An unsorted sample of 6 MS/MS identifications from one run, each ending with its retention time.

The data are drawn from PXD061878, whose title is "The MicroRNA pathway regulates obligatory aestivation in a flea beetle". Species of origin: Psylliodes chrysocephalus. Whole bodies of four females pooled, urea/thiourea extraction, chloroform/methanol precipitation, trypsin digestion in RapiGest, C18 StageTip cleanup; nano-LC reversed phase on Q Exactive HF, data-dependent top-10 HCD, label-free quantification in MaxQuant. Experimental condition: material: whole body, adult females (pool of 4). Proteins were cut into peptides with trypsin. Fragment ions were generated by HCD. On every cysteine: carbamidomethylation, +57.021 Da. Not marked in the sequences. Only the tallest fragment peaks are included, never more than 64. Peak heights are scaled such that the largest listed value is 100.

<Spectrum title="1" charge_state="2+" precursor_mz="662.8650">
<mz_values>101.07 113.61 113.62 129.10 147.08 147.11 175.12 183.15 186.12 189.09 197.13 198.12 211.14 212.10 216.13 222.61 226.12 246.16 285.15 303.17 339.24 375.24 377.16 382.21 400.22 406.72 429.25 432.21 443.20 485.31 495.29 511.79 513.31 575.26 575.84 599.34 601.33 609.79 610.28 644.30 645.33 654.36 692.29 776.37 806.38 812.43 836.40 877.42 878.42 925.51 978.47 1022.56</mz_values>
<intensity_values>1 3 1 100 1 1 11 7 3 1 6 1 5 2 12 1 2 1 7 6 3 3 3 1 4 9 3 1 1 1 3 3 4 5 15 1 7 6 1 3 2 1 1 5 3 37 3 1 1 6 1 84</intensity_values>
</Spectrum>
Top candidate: SSKPLPNPESIR 99%
Identified fragments: 1022.56: y9; 812.43: y7; 575.84: y10++; 216.13: internal-SK; 175.12: y1; 406.72: y7++; 285.15: b3-H2O; 601.33: y5; 183.15: internal-PL-CO; 925.51: y8; 303.17: b3; 211.14: internal-PL; 400.22: b4; 513.31: b5; 339.24: internal-KPL; 511.79: y9++; 495.29: b5-H2O; 375.24: y3; 212.10: internal-PN; 147.08: a2; 382.21: b4-H2O; 198.12: internal-SK-H2O; 485.31: a5; 654.36: precursor-NH3++
RT: 20.6 min

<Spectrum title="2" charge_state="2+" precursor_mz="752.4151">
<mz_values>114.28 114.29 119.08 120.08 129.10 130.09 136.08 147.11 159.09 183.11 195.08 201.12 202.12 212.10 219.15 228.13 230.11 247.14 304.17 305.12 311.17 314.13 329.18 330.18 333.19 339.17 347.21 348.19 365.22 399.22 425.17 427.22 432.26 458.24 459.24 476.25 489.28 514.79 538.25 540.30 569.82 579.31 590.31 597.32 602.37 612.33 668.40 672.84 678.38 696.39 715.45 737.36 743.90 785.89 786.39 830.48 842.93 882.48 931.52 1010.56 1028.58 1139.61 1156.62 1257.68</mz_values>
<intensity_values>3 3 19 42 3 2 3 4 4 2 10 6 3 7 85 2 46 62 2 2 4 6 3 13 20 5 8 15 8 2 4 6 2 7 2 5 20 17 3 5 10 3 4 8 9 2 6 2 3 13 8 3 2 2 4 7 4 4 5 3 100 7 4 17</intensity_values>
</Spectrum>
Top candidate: FVTQPTDLLGVWK 99%
Identified fragments: 1028.58: y9; 219.15: a2; 247.14: b2; 230.11: internal-TQ; 120.08: Imm-F; 333.19: y2; 489.28: y4; 514.79: y9++; 1257.68: y11; 348.19: b3; 330.18: b3-H2O; 569.82: y10-H2O++; 602.37: y5; 597.32: internal-PTDLLG; 715.45: y6; 212.10: internal-TQ-H2O; 1139.61: y10-NH3; 458.24: b4-H2O; 830.48: y7; 427.22: internal-PTDL; 314.13: internal-PTD; 201.12: internal-VT; 540.30: internal-PTDLL; 931.52: y8; 476.25: b4; 159.09: Imm-W; 147.11: y1; 311.17: internal-VTQ-H2O; 1010.56: y9-H2O; 129.10: y1-H2O; 202.12: internal-TQ-CO; 329.18: internal-VTQ; 399.22: internal-DLLG; 432.26: y3; 183.11: internal-VT-H2O; 130.09: y1-NH3; 743.90: precursor-NH3++
RT: 71.1 min

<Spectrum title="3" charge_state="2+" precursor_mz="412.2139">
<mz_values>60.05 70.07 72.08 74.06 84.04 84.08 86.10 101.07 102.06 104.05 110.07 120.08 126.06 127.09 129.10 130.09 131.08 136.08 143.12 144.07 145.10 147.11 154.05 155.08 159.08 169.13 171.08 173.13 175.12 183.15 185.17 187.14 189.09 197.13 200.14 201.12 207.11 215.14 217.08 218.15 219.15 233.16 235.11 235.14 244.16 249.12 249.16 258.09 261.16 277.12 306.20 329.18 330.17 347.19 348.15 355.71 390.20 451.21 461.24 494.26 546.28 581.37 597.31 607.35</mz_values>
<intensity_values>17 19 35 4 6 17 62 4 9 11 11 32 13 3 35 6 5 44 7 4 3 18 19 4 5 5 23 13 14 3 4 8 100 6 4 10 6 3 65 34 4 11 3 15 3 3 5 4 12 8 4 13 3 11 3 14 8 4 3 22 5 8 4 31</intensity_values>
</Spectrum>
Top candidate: SELFEAK 99%
Identified fragments: 189.09: a2; 217.08: b2; 86.10: Imm-L/I; 129.10: y1-H2O; 218.15: y2; 120.08: Imm-F; 607.35: y5; 494.26: y4; 147.11: y1; 60.05: a1; 84.08: Imm-K-NH3; 329.18: y3-H2O; 261.16: internal-LF; 347.19: y3; 233.16: internal-LF-CO; 201.12: y2-NH3; 102.06: Imm-E; 277.12: internal-FE; 390.20: internal-ELF; 130.09: y1-NH3; 84.04: Imm-E-H2O; 200.14: y2-H2O; 461.24: internal-LFEA; 330.17: b3; 348.15: internal-FEA; 249.12: internal-FE-CO
RT: 22.3 min

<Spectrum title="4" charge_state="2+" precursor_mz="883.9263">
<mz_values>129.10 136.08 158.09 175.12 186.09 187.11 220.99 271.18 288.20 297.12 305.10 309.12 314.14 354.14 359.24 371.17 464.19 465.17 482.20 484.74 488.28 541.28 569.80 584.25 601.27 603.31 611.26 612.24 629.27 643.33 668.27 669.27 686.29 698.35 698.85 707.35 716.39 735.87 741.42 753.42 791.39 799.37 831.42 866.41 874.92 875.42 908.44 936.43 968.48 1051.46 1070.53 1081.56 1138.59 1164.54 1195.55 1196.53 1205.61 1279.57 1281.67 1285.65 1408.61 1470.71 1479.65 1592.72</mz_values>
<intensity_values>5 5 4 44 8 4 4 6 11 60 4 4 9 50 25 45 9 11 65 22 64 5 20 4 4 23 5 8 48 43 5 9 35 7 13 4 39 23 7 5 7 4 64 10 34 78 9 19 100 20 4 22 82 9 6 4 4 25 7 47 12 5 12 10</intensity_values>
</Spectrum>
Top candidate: [Gln->pyro-Glu]-QGQGQFGLHDLDEAIR 99%
Identified fragments: 968.48: y8; 1138.59: y10; 875.42: precursor-NH3++; 482.20: b5; 488.28: y4; 831.42: y7; 297.12: b3; 354.14: b4; 629.27: b6; 1285.65: y11; 371.17: internal-GQGQ; 175.12: y1; 643.33: y11++; 716.39: y6; 686.29: b7; 874.92: precursor-H2O++; 1279.57: b12; 359.24: y3; 603.31: y5; 735.87: y13++; 484.74: y8++; 1081.56: y9; 569.80: y10++; 1051.46: b10; 936.43: b9; 698.85: y12-NH3++; 1479.65: b14; 1408.61: b13; 288.20: y2; 465.17: b5-NH3; 314.14: internal-QGQ; 669.27: b7-NH3; 1164.54: b11; 908.44: a9; 464.19: b5-H2O; 612.24: b6-NH3; 186.09: internal-GQ; 791.39: y14-NH3++; 698.35: y12-H2O++; 271.18: y2-NH3; 541.28: y9++; 611.26: b6-H2O; 668.27: b7-H2O; 799.37: b8; 707.35: y12++; 601.27: a6; 158.09: y1-NH3
RT: 56.8 min

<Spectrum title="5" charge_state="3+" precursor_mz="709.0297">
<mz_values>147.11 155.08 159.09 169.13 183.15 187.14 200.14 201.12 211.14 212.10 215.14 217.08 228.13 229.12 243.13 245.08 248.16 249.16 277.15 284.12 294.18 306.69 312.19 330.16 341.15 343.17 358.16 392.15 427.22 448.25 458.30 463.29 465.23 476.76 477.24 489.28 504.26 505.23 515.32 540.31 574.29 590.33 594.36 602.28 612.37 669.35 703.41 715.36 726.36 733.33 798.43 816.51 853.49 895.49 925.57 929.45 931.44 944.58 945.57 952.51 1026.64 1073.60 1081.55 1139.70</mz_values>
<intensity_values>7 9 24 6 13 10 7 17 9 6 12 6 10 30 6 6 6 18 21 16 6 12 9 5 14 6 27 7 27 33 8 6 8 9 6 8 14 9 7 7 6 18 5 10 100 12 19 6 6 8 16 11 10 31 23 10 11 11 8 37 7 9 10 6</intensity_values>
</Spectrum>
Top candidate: IDEFPITDLEGPGEPGPLTK 99%
Identified fragments: 612.37: y6; 952.51: y10; 448.25: y9++; 895.49: y9; 229.12: b2; 427.22: internal-PITD; 358.16: b3; 249.16: y5-H2O++; 201.12: a2; 798.43: y8; 284.12: internal-EGP; 341.15: internal-EGPG; 183.15: internal-PI-CO; 306.69: y6++; 215.14: internal-IT; 669.35: internal-PITDLE; 931.44: b8; 602.28: b5; 187.14: internal-IT-CO; 1081.55: y11; 155.08: internal-GP; 476.76: y10++; 505.23: b4; 211.14: internal-PI; 312.19: internal-PIT; 458.30: y4; 392.15: internal-DEF; 540.31: internal-PITDL; 147.11: y1; 515.32: y5; 245.08: internal-DE; 248.16: y2; 243.13: internal-LE; 212.10: internal-GPG; 217.08: internal-TD; 294.18: internal-PIT-H2O; 594.36: y6-H2O; 330.16: a3
Likely also present: VGWEQLLTSINR, 2+, precursor 708.39. Ions: 343.17: b3; 590.33: y5; 703.41: y6; 1073.60: y9
RT: 71.0 min

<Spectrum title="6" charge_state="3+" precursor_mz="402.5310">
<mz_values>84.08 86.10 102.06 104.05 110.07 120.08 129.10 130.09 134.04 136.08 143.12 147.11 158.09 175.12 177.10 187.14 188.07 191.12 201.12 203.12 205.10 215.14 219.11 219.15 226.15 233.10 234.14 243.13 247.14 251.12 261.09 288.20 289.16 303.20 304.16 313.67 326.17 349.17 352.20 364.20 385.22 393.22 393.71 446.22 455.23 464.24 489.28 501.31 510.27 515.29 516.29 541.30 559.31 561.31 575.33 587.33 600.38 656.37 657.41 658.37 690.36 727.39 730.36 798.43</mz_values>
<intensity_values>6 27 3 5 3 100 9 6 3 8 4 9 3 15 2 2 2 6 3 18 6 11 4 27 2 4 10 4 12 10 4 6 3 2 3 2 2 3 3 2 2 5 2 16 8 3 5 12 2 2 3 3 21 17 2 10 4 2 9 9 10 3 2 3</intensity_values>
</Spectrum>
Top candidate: FMEATHWGVK 99%
Identified fragments: 120.08: Imm-F; 251.12: a2; 147.11: y1; 129.10: y1-H2O; 455.23: y8-H2O++; 130.09: y1-NH3; 84.08: Imm-K-NH3; 104.05: Imm-M; 489.28: y4; 110.07: Imm-H; 798.43: y7; 102.06: Imm-E; 727.39: y6; 464.24: y8++; 364.20: y6++; 303.20: y3; 313.67: y5++
RT: 28.2 min